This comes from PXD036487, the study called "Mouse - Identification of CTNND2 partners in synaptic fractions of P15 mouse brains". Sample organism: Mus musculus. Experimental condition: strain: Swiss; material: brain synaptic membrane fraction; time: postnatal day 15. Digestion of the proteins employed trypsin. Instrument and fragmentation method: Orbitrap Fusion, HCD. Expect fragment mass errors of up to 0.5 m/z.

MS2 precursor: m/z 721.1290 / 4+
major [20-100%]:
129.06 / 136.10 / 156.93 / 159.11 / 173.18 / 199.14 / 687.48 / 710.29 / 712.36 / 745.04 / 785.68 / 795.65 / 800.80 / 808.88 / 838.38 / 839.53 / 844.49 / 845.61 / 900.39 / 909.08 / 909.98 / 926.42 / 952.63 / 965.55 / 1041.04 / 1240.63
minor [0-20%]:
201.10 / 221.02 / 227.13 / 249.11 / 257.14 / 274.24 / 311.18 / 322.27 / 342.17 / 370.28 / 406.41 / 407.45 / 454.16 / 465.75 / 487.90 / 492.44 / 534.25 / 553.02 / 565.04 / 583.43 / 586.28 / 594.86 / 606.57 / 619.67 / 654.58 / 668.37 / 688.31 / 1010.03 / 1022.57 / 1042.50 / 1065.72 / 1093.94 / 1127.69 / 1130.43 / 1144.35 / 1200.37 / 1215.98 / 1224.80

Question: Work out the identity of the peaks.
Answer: y2 = 322.27 | y9(2+) = 586.28 | y11(2+) = 687.48 | y12(2+) = 745.04 | y13(2+) = 808.88 | y14(2+) = 844.49 | y15(2+) = 909.08 | y15(3+) = 606.57 | y16(2+) = 965.55 | y20(2+) = 1200.37 | y20(3+) = 800.80 | y21(3+) = 838.38 | b2 = 129.06 | b3 = 257.14 | b4 = 370.28 | b9 = 952.63 | b10 = 1065.72 | b19(2+) = 1041.04 | y10-H2O = 1224.80 | a6 = 583.43

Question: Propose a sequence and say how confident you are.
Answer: GAQIIKEVLLEAQDMAVRDHNVEFR
Confidence: very high, 99%
Competing matches: none